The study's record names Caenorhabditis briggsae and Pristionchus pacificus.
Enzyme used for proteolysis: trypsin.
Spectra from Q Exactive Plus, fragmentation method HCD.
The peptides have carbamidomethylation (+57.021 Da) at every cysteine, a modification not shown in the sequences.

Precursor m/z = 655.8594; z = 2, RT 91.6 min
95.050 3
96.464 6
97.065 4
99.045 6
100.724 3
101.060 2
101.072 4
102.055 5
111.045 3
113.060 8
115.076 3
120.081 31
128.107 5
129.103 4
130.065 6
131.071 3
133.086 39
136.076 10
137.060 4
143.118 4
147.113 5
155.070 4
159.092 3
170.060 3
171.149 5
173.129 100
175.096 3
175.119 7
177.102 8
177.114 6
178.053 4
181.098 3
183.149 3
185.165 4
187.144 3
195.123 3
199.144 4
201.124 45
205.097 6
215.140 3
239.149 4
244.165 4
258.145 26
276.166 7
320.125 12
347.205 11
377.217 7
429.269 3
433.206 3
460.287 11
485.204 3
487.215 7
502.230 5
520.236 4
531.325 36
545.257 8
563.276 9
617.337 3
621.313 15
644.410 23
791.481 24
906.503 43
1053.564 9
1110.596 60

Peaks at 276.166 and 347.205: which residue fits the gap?
Observed difference: 71.039. Matching residue: alanine (A). Residue mass: 71.037.

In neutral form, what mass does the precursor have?
That works out to 1309.704 Da: (m/z − 1.00728) × 2.

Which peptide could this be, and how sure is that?
SLGFDFIALATR (prob. 99%)

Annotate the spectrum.
m/z 175.119: y1
m/z 276.166: y2
m/z 347.205: y3
m/z 460.287: y4
m/z 531.325: y5
m/z 644.410: y6
m/z 791.481: y7
m/z 906.503: y8
m/z 1053.564: y9
m/z 1110.596: y10
m/z 201.124: b2
m/z 258.145: b3
m/z 520.236: b5
m/z 502.230: b5-H2O
m/z 173.129: a2
m/z 177.102: GF-CO internal
m/z 205.097: GF internal
m/z 320.125: GFD internal
m/z 433.206: LGFD internal
m/z 120.081: immonium F

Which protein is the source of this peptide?
Aspartate carbamoyltransferase (WBGene00094702, A0A2A6BUK4, Pristionchus pacificus), residues 1242 to 1253.

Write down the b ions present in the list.
b2, b3 and b5.